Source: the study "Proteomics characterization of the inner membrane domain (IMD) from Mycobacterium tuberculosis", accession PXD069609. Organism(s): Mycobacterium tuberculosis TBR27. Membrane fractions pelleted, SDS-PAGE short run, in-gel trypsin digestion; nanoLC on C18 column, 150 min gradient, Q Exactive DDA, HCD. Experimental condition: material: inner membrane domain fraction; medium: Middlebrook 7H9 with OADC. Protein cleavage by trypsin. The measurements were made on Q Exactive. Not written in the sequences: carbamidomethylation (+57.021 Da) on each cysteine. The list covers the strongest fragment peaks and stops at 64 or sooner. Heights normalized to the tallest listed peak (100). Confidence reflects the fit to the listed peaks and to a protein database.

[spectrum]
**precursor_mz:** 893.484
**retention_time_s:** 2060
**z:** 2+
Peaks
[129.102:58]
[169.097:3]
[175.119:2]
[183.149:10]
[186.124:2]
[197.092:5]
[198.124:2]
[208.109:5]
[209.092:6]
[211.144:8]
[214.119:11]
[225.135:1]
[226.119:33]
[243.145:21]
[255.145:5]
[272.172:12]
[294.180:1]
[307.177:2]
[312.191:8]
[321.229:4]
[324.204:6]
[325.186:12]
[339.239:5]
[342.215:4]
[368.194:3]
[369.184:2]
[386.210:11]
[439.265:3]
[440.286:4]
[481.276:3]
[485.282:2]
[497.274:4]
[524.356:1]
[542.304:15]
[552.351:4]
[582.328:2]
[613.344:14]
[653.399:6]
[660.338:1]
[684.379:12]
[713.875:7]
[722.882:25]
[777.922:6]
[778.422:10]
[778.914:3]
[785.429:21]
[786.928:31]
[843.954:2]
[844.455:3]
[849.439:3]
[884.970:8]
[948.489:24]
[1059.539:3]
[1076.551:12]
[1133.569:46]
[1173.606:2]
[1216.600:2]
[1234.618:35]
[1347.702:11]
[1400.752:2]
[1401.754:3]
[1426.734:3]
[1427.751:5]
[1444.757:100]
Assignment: VNKPLTGQYTAAGVNPR (confidence 99%)
Molecular formula: C78H128N24O24; Share of listed intensity explained: 81%; Cleavages seen: 16 of 16; Protein: Large ribosomal subunit protein uL3 (rplC, P9WH87); Residues: 62-78; Species: Mycobacterium tuberculosis; Neutral mass: 1784.953 Da; Order not shown by the fragments: none
Assigned peaks: 175.12 y1, 272.17 y2, 386.21 y3, 485.28 y4, 542.30 y5, 613.34 y6, 684.38 y7, 785.43 y8, 948.49 y9, 1076.55 y10, 1133.57 y11, 1234.62 y12, 1347.70 y13, 1444.76 y14, 722.88 y14(2+), 786.93 y15(2+), 843.95 y16(2+), 214.12 b2, 342.22 b3, 439.27 b4, 552.35 b5, 653.40 b6, 1400.75 b14, 255.15 y2-17, 1216.60 y12-18, 1426.73 y14-18, 713.88 y14-18(2+), 777.92 y15-18(2+), 778.42 y15-17(2+), 197.09 b2-17, 324.20 b3-18, 325.19 b3-17, 186.12 a2, 524.36 a5, 884.97 parent-17(2+), 183.15 internal-PL-28, 211.14 internal-PL, 243.15 internal-NK, 294.18 internal-PLT-18, 312.19 internal-PLT, 339.24 internal-KPL, 368.19 internal-GVNP, 440.29 internal-KPLT, 497.27 internal-PLTGQ, 660.34 internal-PLTGQY, 778.91 y15-17(2+) M+1, 844.46 y16(2+) M+1, 1427.75 y14-18 M+1